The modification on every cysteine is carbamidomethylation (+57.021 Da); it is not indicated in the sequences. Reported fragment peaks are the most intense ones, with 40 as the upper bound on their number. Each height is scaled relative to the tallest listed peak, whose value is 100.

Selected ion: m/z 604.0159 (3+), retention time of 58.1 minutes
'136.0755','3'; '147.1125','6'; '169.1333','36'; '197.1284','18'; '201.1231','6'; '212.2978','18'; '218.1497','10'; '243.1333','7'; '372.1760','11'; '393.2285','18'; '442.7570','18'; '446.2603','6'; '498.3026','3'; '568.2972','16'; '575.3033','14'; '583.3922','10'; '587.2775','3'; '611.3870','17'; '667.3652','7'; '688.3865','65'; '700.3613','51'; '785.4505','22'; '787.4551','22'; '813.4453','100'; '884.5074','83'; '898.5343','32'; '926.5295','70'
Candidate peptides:
  ISN(+0.98)IRDLLPVLEQ(+0.98)VAK 90%
PTMs: deamidation on N3 and deamidation on Q13
Mass error: +0.6 ppm
Explained intensity: 90%
Bonds covered: 10 of 15
Observed mass: 1809.026 Da
Peaks accounted for: 147.1125 = y1, 218.1497 = y2, 446.2603 = y4, 575.3033 = y5, 688.3865 = y6, 787.4551 = y7, 884.5074 = y8, 442.7570 = y8^2, 201.1231 = b2, 700.3613 = b6, 813.4453 = b7, 926.5295 = b8, 785.4505 = a7, 898.5343 = a8, 169.1333 = internal PV-28, 197.1284 = internal PV, 243.1333 = internal LE, 372.1760 = internal LEQ(+0.98), 498.3026 = internal IRDL, 568.2972 = internal PVLEQ(+0.98), 667.3652 = internal PVLEQ(+0.98)V

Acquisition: The proteins were cleaved with trypsin. Data acquired on Q Exactive HF.